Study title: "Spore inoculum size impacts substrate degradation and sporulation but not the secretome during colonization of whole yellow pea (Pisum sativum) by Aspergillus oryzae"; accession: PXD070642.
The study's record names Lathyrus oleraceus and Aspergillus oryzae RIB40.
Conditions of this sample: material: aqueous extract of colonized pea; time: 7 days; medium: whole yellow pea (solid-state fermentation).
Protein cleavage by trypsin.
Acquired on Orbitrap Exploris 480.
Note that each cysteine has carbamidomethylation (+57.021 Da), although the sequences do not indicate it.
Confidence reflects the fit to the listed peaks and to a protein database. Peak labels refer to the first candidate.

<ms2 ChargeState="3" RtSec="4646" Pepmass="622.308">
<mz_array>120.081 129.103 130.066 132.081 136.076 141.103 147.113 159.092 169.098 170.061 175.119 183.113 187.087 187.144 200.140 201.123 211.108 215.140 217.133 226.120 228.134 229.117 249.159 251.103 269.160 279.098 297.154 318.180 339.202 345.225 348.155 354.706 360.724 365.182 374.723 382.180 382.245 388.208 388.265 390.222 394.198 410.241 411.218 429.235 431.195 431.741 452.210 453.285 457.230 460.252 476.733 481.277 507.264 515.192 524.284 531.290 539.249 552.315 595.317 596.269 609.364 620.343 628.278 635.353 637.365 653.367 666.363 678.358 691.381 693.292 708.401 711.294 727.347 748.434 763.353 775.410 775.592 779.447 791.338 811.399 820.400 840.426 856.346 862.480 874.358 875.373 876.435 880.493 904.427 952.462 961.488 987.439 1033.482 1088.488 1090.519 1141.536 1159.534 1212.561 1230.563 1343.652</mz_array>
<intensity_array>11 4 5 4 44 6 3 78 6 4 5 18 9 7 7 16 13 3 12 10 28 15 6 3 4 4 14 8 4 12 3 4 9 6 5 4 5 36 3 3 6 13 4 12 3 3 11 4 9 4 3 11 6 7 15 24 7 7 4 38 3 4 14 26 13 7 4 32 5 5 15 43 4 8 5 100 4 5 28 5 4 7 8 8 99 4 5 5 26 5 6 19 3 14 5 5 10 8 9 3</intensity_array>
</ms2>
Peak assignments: y1 +R 175.12, y3 +AV 345.23, y4 +D 460.25, y5 +A 531.29, y6 +F 678.36, y7 +P 775.41, y7(2+) 388.21, y8 +W 961.49, b4 515.19, b5 +L 628.28, b6 +Y 791.34, b7 +L 904.43, b6-CH4SO 727.35, b7-CH4SO 840.43, a7 876.44, internal PFAD 431.20, imm(F) 120.08, imm(Y) 136.08, imm(W) 159.09
Top candidate: TM(ox)HELYLWPFADAVR
Estimated probability: 0.99
PTMs: oxidation on M2 | Matched intensity: 37% | Cleavages seen: 10 of 14 | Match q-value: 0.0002 | Species: Aspergillus oryzae | Residues whose order the peaks leave open: T1-E4, A13-V14